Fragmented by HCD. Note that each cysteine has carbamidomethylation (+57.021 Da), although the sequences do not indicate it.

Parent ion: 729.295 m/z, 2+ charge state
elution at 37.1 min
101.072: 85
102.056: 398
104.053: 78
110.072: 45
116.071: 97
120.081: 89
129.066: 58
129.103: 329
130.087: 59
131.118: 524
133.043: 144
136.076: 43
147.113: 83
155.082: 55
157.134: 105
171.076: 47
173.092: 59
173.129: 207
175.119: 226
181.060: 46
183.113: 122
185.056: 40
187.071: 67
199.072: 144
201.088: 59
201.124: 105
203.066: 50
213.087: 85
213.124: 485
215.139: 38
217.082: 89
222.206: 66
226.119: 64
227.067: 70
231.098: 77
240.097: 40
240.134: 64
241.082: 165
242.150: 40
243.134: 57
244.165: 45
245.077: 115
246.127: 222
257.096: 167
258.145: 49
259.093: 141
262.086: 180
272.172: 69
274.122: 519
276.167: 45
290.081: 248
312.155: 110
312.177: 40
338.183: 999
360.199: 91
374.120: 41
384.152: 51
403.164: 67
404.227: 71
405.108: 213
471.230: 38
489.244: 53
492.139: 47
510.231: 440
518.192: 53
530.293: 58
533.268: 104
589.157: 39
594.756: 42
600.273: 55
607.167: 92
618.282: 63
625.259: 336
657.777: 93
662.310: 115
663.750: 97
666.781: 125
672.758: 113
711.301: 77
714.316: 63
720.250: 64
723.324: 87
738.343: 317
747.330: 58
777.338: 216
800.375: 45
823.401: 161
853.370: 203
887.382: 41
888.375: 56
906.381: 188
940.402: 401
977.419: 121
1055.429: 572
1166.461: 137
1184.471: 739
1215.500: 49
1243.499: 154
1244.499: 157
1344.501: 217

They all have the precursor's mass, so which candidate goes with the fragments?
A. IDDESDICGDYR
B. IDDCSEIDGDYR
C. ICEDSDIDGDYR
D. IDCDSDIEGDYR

Answer: C

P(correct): 99%
Labelled peaks:
102.06: imm E
133.04: imm C(cam)
136.08: imm Y
175.12: y(1)
185.06: int(DS-H2O)
203.07: int(DS)
217.08: int(ED-CO)
227.07: int(ED-H2O)
245.08: int(ED)
246.13: a(2)
262.09: int(CE-CO)
274.12: b(2)
290.08: int(CE)
338.18: y(2)
403.16: b(3)
405.11: int(CED)
492.14: int(CEDS)
510.23: y(4)
518.19: b(4)
625.26: y(5)
663.75: y(11)-H2O^2+
672.76: y(11)^2+
720.25: b(6)
738.34: y(6)
853.37: y(7)
940.40: y(8)
1055.43: y(9)
1166.46: y(10)-H2O
1184.47: y(10)
1344.50: y(11)
Likely also present: KREEEEEEEGSIMNGSTAEDEEQTR [z=4] - y(2) 276.17, y(3) 404.23, y(4) 533.27, y(5) 662.31, y(6) 777.34, y(7) 906.38, y(8) 977.42